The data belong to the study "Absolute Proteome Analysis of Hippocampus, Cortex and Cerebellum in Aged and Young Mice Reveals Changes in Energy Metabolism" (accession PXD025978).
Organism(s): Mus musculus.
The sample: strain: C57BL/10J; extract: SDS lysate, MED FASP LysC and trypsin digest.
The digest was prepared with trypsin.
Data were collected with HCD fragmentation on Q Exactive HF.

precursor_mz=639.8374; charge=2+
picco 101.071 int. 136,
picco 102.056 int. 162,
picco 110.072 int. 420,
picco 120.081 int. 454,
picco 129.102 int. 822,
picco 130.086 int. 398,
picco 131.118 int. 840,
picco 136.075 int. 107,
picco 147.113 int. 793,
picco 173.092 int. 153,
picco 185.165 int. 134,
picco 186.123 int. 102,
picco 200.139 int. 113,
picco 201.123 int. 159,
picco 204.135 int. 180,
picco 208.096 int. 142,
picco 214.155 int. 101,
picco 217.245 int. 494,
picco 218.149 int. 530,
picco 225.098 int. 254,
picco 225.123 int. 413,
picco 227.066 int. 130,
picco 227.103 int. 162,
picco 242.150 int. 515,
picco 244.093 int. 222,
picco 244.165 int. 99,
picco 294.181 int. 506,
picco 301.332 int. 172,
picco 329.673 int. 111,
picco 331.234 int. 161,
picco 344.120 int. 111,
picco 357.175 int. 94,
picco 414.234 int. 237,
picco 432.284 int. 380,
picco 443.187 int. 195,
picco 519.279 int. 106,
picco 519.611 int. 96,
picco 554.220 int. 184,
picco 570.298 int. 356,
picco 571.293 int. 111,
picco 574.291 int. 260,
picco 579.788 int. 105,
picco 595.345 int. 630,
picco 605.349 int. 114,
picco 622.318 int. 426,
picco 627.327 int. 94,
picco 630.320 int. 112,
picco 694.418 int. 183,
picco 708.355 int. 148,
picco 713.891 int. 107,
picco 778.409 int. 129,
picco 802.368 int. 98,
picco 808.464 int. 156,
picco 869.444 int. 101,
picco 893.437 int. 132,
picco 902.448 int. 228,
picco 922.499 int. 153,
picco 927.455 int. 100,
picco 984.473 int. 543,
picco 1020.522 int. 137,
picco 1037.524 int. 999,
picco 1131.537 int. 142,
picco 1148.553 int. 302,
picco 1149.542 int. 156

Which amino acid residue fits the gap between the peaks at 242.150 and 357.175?
The gap amounts to 115.025; the matching residue is asparagine (N) with deamidation at residue mass 115.027.

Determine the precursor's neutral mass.
Evaluating 2 × (m/z − 1.00728) gives 1277.660 Da.

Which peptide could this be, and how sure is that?
#1 LQN[+0.9840]NNVYTIAK 0.98

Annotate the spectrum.
101.071 -> immonium Q, 129.102 -> y1-18, 130.086 -> y1-17, 136.075 -> immonium Y, 147.113 -> y1, 200.139 -> y2-18, 201.123 -> y2-17, 214.155 -> a2, 218.149 -> y2, 225.123 -> b2-17, 242.150 -> b2, 331.234 -> y3, 344.120 -> int. N[+0.9840]NN, 357.175 -> b3, 432.284 -> y4, 443.187 -> int. N[+0.9840]NNV, 574.291 -> y10-18(2+), 595.345 -> y5, 694.418 -> y6, 808.464 -> y7, 922.499 -> y8, 1037.524 -> y9, 1148.553 -> y10-17

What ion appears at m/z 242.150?
The peak at m/z 242.150 comes from b2, that is, the first 2 residues (LQ), charge 1+.

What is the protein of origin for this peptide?
AP-2 complex subunit beta (Ap2b1, Q9DBG3), residues 868 to 878.

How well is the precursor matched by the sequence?
The deviation from the calculated m/z of 639.8381 is -1.0 ppm.